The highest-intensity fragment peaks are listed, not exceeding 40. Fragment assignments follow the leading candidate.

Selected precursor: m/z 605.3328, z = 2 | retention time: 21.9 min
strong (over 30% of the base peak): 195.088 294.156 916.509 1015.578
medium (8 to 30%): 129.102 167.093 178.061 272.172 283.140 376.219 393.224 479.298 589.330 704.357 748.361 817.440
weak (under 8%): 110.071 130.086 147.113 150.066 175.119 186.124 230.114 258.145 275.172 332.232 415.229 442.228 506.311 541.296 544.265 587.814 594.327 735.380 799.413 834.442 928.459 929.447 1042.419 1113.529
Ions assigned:
b2: 195.088
b3: 294.156
y8: 916.509
y9: 1015.578
y7: 817.440
y3: 376.219
y1-H2O: 129.102
a2: 167.093
y5: 589.330
b4: 393.224
y6: 704.357
y2-NH3: 258.145
imm. H: 110.071
b7: 735.380
y1: 147.113
y2: 275.172
b8: 834.442
b5: 506.311
TQ internal: 230.114
VLDN internal: 442.228
y1-NH3: 130.086
Proposed sequence: GHVVLDNVTQK [99%]
Mods: none
Theoretical neutral mass: 1208.6513 Da
Species: Flavobacterium johnsoniae
Precursor neutral mass: 1208.651 Da
Order not fixed by the main ion series: G1-H2

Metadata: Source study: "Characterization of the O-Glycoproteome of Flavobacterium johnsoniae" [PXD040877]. Organism of origin: Flavobacterium johnsoniae UW101. Experimental condition: strain: UW101; extract: SDS-PAGE gel bands, trypsin digest. The protease used was trypsin. Instrument | Orbitrap Fusion Lumos.